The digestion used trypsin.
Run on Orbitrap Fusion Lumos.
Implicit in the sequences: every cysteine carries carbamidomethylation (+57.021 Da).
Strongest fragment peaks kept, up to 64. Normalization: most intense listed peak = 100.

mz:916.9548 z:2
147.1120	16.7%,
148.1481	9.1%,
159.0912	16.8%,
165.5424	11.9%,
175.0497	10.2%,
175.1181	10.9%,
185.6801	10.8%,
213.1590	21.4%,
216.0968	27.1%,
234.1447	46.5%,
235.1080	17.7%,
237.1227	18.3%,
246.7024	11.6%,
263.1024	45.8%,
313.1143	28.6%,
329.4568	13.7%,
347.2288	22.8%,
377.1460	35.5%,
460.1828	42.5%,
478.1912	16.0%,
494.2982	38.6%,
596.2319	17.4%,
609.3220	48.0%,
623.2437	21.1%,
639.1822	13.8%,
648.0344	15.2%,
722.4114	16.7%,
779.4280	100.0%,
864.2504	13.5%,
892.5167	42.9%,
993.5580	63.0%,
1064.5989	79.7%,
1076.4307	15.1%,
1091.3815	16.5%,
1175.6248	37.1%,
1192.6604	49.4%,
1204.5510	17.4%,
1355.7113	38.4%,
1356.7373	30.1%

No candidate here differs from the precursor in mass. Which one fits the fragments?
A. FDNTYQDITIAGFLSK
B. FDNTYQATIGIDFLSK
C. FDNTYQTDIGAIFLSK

(B)
Count of matched b and y ions: 10 for A, 15 for B and 10 for C.

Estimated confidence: very strong, 99%
Fragment ions: {"y_1": 147.1120, "y_2": 234.1447, "y_3": 347.2288, "y_4": 494.2982, "y_5": 609.3220, "y_6": 722.4114, "y_7": 779.4280, "y_8": 892.5167, "y_9": 993.5580, "y_10": 1064.5989, "y_11": 1192.6604, "y_12": 1355.7113, "b_2": 263.1024, "b_3": 377.1460, "b_4": 478.1912, "y_11-NH3": 1175.6248, "b_4-H2O": 460.1828, "b_5-H2O": 623.2437, "a_2": 235.1080, "internal-NT": 216.0968}